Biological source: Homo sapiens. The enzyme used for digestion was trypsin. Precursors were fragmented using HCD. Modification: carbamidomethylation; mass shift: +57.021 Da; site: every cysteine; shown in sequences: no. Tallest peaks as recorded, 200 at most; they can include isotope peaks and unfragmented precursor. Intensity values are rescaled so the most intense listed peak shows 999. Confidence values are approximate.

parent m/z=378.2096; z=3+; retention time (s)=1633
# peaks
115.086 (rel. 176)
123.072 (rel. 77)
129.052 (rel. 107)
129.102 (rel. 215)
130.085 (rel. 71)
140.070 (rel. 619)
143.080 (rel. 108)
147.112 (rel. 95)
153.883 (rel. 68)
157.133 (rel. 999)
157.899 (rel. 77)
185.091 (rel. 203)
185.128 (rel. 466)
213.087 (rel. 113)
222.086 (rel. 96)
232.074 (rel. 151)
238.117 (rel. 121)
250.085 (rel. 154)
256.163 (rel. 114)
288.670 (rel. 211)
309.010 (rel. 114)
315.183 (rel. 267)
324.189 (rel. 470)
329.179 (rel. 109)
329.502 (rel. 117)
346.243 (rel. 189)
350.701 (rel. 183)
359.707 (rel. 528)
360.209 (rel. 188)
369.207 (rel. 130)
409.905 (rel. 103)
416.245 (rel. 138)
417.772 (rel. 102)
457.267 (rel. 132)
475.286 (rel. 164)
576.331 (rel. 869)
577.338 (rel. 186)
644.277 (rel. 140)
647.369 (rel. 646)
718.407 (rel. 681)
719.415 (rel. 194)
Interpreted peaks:
y1: 147.112
y3: 346.243
y4: 475.286
y5: 576.331
y5++: 288.670
y6: 647.369
y6++: 324.189
y7: 718.407
y7++: 359.707
y8++: 416.245
y1-H2O: 129.102
y1-NH3: 130.085
y6-H2O++: 315.183
y7-H2O++: 350.701
b2-H2O: 213.087
int. AA-CO: 115.086
int. AA: 143.080
int. AL-CO: 157.133
int. AL: 185.128
int. ALA: 256.163
int. EKA: 329.179
y7++ 13C: 360.209
y5 13C: 577.338
y7 13C: 719.415
Possible peptides:
#1 ETALAATEKAK [firm]
Mods: none
Elemental formula: C48H85N13O18
Precursor mass error: -5.8 ppm
Explained intensity: 75%
Cleavages seen: 7 of 10
Source protein: PRELI domain-containing protein 1, mitochondrial (PRELID1, Q9Y255)
Residues: 191-201
Species: Homo sapiens
Observed mass: 1131.607 Da
Stretches of unproven order: E1-A3, K9-A10